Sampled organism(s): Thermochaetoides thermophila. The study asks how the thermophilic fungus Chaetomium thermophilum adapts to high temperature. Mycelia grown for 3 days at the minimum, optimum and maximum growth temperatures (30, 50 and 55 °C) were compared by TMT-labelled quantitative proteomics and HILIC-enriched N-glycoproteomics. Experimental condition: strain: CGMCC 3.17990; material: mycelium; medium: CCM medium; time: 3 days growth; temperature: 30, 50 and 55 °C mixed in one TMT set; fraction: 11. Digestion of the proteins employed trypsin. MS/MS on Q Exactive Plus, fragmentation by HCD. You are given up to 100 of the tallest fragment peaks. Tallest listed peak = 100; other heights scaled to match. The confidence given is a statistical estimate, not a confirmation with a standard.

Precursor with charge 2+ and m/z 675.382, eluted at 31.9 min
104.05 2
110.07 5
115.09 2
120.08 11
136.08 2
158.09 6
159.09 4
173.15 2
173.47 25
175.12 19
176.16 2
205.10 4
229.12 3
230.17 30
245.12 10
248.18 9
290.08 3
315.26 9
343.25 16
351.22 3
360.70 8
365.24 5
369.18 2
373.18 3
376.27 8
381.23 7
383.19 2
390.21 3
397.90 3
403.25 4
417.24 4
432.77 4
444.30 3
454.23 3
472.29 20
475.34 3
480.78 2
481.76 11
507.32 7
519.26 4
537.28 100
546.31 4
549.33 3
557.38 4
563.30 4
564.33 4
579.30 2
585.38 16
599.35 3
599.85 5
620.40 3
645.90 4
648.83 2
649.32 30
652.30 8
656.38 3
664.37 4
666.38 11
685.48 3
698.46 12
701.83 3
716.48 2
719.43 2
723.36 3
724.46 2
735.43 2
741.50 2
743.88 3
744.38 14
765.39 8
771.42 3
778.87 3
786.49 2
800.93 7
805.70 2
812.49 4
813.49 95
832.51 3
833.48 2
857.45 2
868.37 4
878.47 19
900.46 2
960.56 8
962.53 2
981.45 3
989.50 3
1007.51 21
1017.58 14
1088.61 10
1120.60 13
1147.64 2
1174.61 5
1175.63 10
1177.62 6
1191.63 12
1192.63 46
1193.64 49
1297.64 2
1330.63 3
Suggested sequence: [TMT6plex]-LELLDFGASR (0.99)
Modified residues: a TMT 6/10/11-plex tag on the N-terminus; Formula: C58[13C]4H101N14[15N]O18; Matched intensity: 52%; Bond coverage: 9 of 9; Protein: ABC1 atypical kinase-like domain-containing protein (CTHT_0067700, G0SGV4)
Fragment annotation: 120.08 = imm F, 158.09 = y1-NH3, 175.12 = y1, 205.10 = internal-FG, 229.12 = internal-LD, 230.17 = whole tag, 245.12 = y2-NH3, 315.26 = a1, 343.25 = b1, 373.18 = y4-NH3, 390.21 = y4, 444.30 = a2, 472.29 = b2, 519.26 = y5-H2O, 537.28 = y5, 557.38 = a3, 585.38 = b3, 652.30 = y6, 666.38 = p-H2O^2, 698.46 = b4, 765.39 = y7, 813.49 = b5, 878.47 = y8, 960.56 = b6, 989.50 = y9-H2O, 1007.51 = y9, 1017.58 = b7, 1088.61 = b8